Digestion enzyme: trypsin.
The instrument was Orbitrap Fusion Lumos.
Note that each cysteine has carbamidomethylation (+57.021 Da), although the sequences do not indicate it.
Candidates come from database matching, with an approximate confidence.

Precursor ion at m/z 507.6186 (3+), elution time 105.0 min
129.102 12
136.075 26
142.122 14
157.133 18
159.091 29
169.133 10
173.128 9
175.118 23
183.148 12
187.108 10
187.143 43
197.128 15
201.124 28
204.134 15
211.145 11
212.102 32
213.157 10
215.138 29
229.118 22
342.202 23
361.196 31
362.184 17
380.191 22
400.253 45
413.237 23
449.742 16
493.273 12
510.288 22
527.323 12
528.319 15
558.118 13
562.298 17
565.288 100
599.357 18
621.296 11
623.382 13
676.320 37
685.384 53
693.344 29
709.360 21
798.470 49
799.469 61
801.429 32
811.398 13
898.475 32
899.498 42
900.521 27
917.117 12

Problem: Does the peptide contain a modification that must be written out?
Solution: No, nothing to report.

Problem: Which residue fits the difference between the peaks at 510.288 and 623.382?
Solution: The spacing comes out at 113.094. That corresponds to leucine or isoleucine (L/I), residue mass 113.084.

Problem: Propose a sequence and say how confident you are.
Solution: VELAPLPSWQPVGK (confident, 99%)

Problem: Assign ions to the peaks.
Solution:
* 204.134 = y2
* 400.253 = y4
* 528.319 = y5
* 801.429 = y7
* 898.475 = y8
* 449.742 = y8^2+
* 229.118 = b2
* 342.202 = b3
* 413.237 = b4
* 510.288 = b5
* 623.382 = b6
* 129.102 = y1-H2O
* 187.108 = y2-NH3
* 201.124 = a2
* 709.360 = internal PLPSWQ
* 159.091 = imm W

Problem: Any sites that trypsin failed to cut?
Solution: Count: 0.